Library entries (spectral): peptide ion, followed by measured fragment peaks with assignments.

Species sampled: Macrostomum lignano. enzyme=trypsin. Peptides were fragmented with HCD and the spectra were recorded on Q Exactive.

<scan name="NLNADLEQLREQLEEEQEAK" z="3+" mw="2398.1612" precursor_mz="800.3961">
<mz_values>101.071 102.055 129.102 130.086 141.102 147.113 155.118 158.093 183.113 184.073 186.087 200.139 208.860 211.108 218.150 228.134 240.098 241.082 242.150 258.108 301.114 308.124 325.150 329.182 342.177 347.193 413.214 475.251 604.294 733.336 815.408 862.383 879.929 936.472 993.984 1029.503 1078.013 1086.525 1148.058 1360.658</mz_values>
<intensity_values>4.1 4.5 13.8 5.7 6.3 10.8 13.5 4.3 19.9 5.7 8.7 100.0 5.0 7.9 20.0 37.4 4.0 5.6 4.7 6.7 3.9 4.1 5.4 6.8 8.9 6.3 4.1 6.0 5.0 5.8 5.9 5.0 10.5 16.7 14.6 17.7 9.7 33.0 7.4 4.0</intensity_values>
<annotation>"immonium Q" "immonium E" "y1-H2O" "y1-NH3" "" "y1" "" "internal NA-CO" "" "" "internal NA" "a2" "" "b2-NH3" "y2" "b2" "internal EQ-H2O" "" "internal QL" "internal EQ" "internal NAD" "" "b3-NH3" "y3-H2O" "b3" "y3" "b4" "y4" "y5" "y6" "y13++" "y7" "y14++" "y15++" "y16++" "y17++" "y18-NH3++" "y18++" "" ""</annotation>
</scan>
Conf.: 0.99